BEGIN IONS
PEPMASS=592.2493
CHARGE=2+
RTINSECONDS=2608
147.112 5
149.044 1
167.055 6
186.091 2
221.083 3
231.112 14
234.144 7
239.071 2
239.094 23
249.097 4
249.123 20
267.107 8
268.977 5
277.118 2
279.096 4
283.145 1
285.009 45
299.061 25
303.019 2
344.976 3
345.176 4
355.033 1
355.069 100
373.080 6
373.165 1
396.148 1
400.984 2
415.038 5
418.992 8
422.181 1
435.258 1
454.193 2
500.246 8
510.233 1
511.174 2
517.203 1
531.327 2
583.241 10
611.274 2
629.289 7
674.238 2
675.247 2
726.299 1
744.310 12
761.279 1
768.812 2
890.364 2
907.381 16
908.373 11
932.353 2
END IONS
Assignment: EFYDEHESK
Confidence in the match: almost certain
Chemical formula: C52H70N12O20
Calculated monoisotopic mass: 1182.4829 Da
Precursor mass error: +0.9 ppm
Intensity explained: 25%
Bond coverage: 6 of 8
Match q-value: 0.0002
Organism: Bdellovibrio bacteriovorus
Order taken from the database: E1-F2, H6-E7
Identified fragments:
mz,ion
249.12,a2
907.38,y7
744.31,y6
583.24,precursor-H2O^2+
500.25,y4
629.29,y5
234.14,y2
147.11,y1
345.18,y3-H2O
511.17,internal-DEHE
277.12,b2
611.27,y5-H2O
454.19,y7^2+
726.30,y6-H2O
396.15,internal-EHE

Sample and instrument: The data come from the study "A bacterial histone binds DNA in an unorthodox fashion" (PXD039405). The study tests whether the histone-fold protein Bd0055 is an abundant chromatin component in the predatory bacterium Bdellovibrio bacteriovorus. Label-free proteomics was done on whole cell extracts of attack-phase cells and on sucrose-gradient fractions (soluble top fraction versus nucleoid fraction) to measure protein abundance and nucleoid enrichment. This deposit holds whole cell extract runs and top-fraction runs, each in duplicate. Sample details: organism: Bdellovibrio bacteriovorus; material: cells; extract: whole cell extract; method: Q Exactive, HCD, 120 min gradient. Enzyme used for proteolysis: trypsin. Fragmentation method: HCD.